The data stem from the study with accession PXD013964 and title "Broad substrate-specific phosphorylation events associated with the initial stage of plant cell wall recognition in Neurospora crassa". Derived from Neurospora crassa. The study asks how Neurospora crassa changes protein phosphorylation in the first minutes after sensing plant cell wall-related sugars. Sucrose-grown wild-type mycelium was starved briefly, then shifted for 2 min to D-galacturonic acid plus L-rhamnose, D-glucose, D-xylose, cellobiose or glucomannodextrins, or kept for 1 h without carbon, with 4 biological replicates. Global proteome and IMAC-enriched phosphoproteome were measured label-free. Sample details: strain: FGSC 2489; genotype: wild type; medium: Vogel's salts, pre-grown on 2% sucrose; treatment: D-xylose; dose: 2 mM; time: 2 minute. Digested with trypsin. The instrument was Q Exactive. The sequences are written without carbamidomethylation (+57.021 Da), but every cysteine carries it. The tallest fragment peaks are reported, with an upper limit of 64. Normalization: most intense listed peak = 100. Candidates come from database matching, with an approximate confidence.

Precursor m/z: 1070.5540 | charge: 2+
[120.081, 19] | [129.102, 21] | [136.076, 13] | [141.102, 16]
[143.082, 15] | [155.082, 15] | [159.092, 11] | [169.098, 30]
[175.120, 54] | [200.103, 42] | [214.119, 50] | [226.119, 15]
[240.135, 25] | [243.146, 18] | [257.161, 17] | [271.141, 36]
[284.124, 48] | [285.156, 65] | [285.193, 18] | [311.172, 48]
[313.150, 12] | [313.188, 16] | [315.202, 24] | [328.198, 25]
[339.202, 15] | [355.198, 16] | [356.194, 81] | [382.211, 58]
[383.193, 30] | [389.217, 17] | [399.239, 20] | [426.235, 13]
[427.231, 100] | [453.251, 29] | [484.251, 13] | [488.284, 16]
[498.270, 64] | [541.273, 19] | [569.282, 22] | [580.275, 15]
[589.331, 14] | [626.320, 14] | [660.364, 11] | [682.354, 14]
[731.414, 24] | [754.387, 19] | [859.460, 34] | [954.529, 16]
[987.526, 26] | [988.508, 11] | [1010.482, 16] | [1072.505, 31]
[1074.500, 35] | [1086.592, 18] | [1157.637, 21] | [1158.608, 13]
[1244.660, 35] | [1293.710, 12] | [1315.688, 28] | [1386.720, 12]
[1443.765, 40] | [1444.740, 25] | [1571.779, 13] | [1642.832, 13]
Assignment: AAAAAAAAQGAASAVQGAAATVVDR (prob. 0.99)
Chemical formula: C88H150N30O32 | Mass error: -4.6 ppm | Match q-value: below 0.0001 | Species: Neurospora crassa | Precursor neutral mass: 2139.093 Da
Fragment annotation: [(427.231, "b6+"), (356.194, "b5+"), (285.156, "b4+"), (498.270, "b7+"), (175.120, "y1+"), (214.119, "b3+"), (200.103, "internal AQ"), (1443.765, "y16+"), (271.141, "internal AAQ"), (1244.660, "y13+"), (859.460, "y9+"), (1315.688, "y14+"), (987.526, "y10+"), (328.198, "a5+"), (731.414, "y7+"), (1157.637, "y12+"), (399.239, "a6+"), (754.387, "b10+"), (1086.592, "y11+"), (257.161, "a4+"), (389.217, "y3+"), (488.284, "y4+"), (143.082, "b2+"), (589.331, "y5+"), (1642.832, "y18+"), (1386.720, "y15+"), (660.364, "y6+")]